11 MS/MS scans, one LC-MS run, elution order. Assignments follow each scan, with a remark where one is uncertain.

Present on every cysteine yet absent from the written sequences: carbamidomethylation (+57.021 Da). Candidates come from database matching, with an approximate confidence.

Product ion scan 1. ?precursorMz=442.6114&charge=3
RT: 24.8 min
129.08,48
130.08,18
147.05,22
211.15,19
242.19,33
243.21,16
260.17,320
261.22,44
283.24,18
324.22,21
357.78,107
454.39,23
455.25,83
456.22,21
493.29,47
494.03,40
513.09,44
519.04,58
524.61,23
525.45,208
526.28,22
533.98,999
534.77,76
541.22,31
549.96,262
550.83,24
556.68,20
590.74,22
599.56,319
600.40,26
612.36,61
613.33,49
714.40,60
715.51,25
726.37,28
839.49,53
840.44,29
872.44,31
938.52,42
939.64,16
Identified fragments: {"y1+": 147.05, "y2+": 260.17, "y7+": 714.40, "y7++": 357.78, "y9+": 872.44, "y10++": 493.29, "y11++": 549.96, "y12++": 599.56, "b4+": 454.39, "b6+": 612.36, "b11++": 533.98, "y1-H2O+": 129.08, "y2-H2O+": 242.19, "b3-NH3+": 324.22, "b11-NH3++": 525.45, "y7+ 13C": 715.51}
Match: KVIISAPGKGDLK
Match confidence: 99%

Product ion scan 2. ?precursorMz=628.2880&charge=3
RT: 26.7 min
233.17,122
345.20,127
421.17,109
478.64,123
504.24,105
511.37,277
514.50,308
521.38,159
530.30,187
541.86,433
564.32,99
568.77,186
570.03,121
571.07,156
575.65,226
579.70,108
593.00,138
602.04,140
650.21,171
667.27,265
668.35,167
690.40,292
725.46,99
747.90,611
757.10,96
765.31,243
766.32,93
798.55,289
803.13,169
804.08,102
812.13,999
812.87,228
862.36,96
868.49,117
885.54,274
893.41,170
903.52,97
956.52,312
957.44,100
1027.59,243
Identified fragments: {"y3+": 521.38, "y4+": 650.21, "y5+": 765.31, "y6+": 893.41, "y7++": 511.37, "y8++": 568.77, "y10++": 690.40, "y11++": 747.90, "y12++": 812.13, "y12+++": 541.86, "y13++": 868.49, "b7+": 862.36, "a2+": 233.17, "b4+ or y3-NH3+": 504.24, "y5+ 13C": 766.32}
Match: FIKDNEDKQDECWR
Match confidence: 99%

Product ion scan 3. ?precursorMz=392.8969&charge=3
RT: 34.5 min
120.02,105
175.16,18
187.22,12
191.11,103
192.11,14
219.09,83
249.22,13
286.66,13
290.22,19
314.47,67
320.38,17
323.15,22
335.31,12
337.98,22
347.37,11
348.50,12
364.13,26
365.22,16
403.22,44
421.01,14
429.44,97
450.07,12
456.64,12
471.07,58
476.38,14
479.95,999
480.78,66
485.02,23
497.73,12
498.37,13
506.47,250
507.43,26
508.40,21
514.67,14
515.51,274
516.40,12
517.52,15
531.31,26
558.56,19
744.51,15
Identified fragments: {"y3+": 403.22, "y4+": 531.31, "y5++": 323.15, "y6+": 744.51, "y7++": 429.44, "y8++": 479.95, "y9++": 515.51, "b2+": 219.09, "y9-H2O++": 506.47, "a2+": 191.11, "imm. F": 120.02}
Match: FATIVNKIDR
Match confidence: 99%

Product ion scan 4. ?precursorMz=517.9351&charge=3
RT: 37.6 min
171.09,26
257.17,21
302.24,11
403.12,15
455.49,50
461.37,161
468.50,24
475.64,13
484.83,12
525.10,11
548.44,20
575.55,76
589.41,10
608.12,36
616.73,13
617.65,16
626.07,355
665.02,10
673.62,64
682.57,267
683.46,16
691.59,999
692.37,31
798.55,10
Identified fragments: {"y8++": 468.50, "y10++": 575.55, "y11++": 626.07, "y12++": 691.59, "y12+++": 461.37, "b2+": 171.09, "y2-H2O+": 257.17, "y12-H2O++": 682.57}
Match: GLMTTIH[+15.9949]AYTATQK
Match confidence: 80%
Other possibilities: GLM[+15.9949]TTIHAYTATQK, probability 10%

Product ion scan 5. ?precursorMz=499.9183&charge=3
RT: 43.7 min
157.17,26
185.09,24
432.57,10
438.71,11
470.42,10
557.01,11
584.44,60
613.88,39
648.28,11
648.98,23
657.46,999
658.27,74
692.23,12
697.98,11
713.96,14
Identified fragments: {"y10++": 613.88, "y11++": 657.46, "b2+": 185.09, "a2+": 157.17}
Match: AISNDWEDHLAVK
Match confidence: 90%

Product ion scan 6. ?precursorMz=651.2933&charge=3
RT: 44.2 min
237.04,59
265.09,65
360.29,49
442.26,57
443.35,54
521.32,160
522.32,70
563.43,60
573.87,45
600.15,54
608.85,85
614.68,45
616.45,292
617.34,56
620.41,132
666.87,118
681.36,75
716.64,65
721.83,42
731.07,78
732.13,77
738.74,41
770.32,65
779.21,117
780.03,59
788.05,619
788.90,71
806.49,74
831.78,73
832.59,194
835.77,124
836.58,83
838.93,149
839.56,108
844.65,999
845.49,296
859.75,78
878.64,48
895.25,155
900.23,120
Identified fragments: {"y4+": 521.32, "y5+": 620.41, "y6+": 806.49, "y10++": 608.85, "y12++": 731.07, "y13++": 788.05, "y14++": 844.65, "y15++": 895.25, "b2+": 265.09, "b10++": 573.87, "b12++": 716.64, "b3-H2O+": 360.29, "y4+ 13C": 522.32}
Match: YTINEDGHTDWVSCVR
Match confidence: 99%

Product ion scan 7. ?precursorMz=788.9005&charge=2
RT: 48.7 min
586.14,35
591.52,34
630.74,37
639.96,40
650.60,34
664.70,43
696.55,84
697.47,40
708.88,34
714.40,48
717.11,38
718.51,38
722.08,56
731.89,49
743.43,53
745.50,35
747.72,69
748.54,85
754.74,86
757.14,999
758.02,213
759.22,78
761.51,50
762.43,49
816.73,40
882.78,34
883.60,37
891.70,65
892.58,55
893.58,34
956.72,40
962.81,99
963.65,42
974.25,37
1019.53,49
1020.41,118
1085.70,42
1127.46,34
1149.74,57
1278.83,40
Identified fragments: {"y5+": 650.60, "y7+": 891.70, "y8+": 1020.41, "y9+": 1149.74, "y10+": 1278.83, "y10++": 639.96, "y11++": 696.55, "y6-NH3+": 761.51}
Match: ANIEEELQM[+15.9949]LKDK
Match confidence: 90%

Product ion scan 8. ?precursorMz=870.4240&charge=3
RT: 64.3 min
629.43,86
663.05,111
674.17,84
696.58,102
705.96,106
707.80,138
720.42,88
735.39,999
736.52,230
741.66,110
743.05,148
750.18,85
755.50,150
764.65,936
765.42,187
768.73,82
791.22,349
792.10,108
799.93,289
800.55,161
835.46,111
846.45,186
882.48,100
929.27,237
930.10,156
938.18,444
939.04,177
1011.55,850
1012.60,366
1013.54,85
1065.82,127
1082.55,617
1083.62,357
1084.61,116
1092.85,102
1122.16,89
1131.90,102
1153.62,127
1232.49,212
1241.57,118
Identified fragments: {"y7+": 735.39, "y9+": 1011.55, "y10+": 1082.55, "y11+": 1153.62, "y14++": 741.66, "b5+": 629.43, "b11+": 1241.57, "b14++": 764.65, "b15++": 799.93, "b17++": 938.18, "b20++": 1065.82, "y8-H2O+": 846.45, "b12-H2O++": 663.05, "b14-H2O++": 755.50, "b21-H2O++": 1122.16, "y7+ 13C": 736.52, "y9+ 13C": 1012.60, "y10+ 13C": 1083.62}
Match: AYHEQLSVAEITNAAFEPASMMAK
Match confidence: 90%

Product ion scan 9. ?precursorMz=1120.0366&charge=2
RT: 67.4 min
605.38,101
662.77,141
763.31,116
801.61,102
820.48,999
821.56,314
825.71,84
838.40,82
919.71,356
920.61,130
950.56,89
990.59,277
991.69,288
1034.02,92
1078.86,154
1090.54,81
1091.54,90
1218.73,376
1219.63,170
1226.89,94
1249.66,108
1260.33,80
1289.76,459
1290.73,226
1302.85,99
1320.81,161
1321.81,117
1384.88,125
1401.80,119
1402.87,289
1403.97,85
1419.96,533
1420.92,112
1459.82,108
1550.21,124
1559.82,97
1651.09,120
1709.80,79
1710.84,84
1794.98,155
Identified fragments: {"y5+": 605.38, "y7+": 763.31, "y8+": 820.48, "y9+": 919.71, "y10+": 990.59, "y12+": 1218.73, "y13+": 1289.76, "y14+": 1402.87, "b9+": 950.56, "b12+": 1249.66, "b13+": 1320.81, "b14+": 1419.96, "b18+": 1794.98, "y14-H2O+": 1384.88, "b13-H2O+": 1302.85, "b14-H2O+": 1401.80, "b16-H2O+": 1559.82, "y8+ 13C": 821.56, "y9+ 13C": 920.61, "y12+ 13C": 1219.63, "y13+ 13C": 1290.73, "b13+ 13C": 1321.81, "y14+ 13C": 1403.97, "b14+ 13C": 1420.92}
Match: SGETEDAFIADLAVGTGCGQIK
Match confidence: 99%

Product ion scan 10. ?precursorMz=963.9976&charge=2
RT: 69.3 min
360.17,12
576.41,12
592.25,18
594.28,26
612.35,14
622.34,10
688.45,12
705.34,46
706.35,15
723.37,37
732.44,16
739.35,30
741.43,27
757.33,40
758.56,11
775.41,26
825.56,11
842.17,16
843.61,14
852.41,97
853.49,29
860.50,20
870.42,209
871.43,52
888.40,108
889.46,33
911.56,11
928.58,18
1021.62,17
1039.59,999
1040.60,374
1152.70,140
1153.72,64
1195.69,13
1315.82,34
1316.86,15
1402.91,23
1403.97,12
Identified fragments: {"y7+": 732.44, "y10+": 1039.59, "y11+": 1152.70, "y12+": 1315.82, "y13+": 1402.91, "b5+": 612.35, "b6+": 775.41, "b7+": 888.40, "b10+": 1195.69, "y10-H2O+": 1021.62, "b3-H2O+": 360.17, "b5-H2O+": 594.28, "b6-H2O+": 757.33, "b7-H2O+": 870.42, "a7+": 860.50, "b7+ 13C": 889.46, "y10+ 13C": 1040.60, "y11+ 13C": 1153.72, "y12+ 13C": 1316.86, "y13+ 13C": 1403.97}
Match: FETFSYLPPLSDAQIAK
Match confidence: 90%

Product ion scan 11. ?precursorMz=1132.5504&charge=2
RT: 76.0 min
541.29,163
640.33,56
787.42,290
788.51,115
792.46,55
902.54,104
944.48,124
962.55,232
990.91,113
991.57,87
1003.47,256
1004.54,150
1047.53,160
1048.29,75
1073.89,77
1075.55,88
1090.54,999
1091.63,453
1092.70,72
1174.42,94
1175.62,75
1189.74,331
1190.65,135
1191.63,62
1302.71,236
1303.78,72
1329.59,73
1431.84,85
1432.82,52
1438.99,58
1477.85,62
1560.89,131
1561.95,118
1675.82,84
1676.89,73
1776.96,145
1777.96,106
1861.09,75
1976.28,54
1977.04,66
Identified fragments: {"y4+": 541.29, "y5+": 640.33, "y6+": 787.42, "y7+": 902.54, "y8+": 1003.47, "y9+": 1090.54, "y10+": 1189.74, "y11+": 1302.71, "y12+": 1431.84, "y13+": 1560.89, "y14+": 1675.82, "y15+": 1776.96, "y17++": 990.91, "y18++": 1047.53, "b9+": 962.55, "b10+": 1075.55, "b14+": 1477.85, "b17+": 1861.09, "b9-H2O+": 944.48, "y6+ 13C": 788.51, "y8+ 13C": 1004.54, "y9+ 13C": 1091.63, "y10+ 13C": 1190.65, "y11+ 13C": 1303.78, "y12+ 13C": 1432.82, "y13+ 13C": 1561.95, "y14+ 13C": 1676.89, "y15+ 13C": 1777.96}
Match: GILGFTDEELVSTDFVHDNR
Match confidence: 99%

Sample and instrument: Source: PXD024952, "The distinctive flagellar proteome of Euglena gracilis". Derived from Euglena gracilis. Flagella released by ethanol treatment and collected by differential centrifugation; pellicle isolated by sonication and sucrose gradient; whole cell lysate by sonication. Short in-gel SDS-PAGE with tryptic digest; nano LC-MS/MS on Orbitrap Velos Pro. Sample details: strain: Z1; medium: Hutner's medium; material: flagellar fraction. The enzyme used for digestion was trypsin. Measured on LTQ Orbitrap Velos (CID). Low-resolution MS/MS; allow 0.5 m/z on fragment masses.